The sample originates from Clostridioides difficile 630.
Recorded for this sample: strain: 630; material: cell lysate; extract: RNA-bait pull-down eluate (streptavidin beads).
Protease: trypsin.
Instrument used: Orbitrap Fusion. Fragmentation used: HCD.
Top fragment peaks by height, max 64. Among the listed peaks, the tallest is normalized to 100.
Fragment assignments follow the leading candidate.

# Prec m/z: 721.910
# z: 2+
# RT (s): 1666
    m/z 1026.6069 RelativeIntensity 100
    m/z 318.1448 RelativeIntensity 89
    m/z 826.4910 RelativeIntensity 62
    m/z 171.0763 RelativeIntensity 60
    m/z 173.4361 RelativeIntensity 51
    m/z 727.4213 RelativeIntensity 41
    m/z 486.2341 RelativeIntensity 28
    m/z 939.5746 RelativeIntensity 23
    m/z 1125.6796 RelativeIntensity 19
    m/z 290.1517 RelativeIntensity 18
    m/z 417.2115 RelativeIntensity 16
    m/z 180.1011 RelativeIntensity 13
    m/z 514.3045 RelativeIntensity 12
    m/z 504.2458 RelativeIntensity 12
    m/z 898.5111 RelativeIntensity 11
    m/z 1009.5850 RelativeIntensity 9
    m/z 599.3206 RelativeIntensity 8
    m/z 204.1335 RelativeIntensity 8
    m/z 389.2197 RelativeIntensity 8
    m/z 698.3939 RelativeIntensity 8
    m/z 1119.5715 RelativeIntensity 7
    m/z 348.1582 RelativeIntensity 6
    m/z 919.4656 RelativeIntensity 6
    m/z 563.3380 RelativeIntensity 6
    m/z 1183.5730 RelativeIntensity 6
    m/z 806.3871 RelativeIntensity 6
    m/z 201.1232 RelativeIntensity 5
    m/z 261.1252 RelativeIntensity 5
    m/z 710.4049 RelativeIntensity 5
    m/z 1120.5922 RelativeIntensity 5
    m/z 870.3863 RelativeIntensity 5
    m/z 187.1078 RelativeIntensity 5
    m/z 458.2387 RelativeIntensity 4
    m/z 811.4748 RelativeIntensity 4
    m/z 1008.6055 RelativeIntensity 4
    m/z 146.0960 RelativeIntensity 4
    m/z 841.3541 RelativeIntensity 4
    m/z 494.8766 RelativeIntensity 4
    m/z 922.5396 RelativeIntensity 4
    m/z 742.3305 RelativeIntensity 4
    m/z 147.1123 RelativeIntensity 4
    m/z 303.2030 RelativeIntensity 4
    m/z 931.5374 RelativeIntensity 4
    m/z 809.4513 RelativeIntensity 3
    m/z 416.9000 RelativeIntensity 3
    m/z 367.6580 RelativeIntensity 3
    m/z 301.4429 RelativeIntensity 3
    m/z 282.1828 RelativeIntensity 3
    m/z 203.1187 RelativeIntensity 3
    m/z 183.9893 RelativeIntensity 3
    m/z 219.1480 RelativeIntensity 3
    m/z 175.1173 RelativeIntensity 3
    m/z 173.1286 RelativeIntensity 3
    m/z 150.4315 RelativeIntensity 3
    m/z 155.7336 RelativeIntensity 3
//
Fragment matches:
147.11,y1 +K
204.13,y2 +G
303.20,y3 +V
514.30,y5 +PN
727.42,y7 +GR
826.49,y8 +V
939.57,y9 +I
1026.61,y10 +S
1125.68,y11 +V
563.34,y11^2+
171.08,b2 +[Delta:H(2)C(2)]-SG
318.14,b3 +F
417.21,b4 +V
504.25,b5 +S
187.11,y2-NH3
922.54,y9-NH3
1008.61,y10-H2O
1009.59,y10-NH3
486.23,b5-H2O
599.32,b6-H2O
698.39,b7-H2O
290.15,a3
389.22,a4
173.13,int. SI-CO
201.12,int. SI
Proposed sequence: [Delta:H(2)C(2)]-SGFVSIVGRPNVGK [90%]
Modified residues: an acetaldehyde adduct on the N-terminus; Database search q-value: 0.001; Source protein: GTPase Era (era, Q182C3); Organism: Clostridioides difficile; Measured neutral mass: 1441.805 Da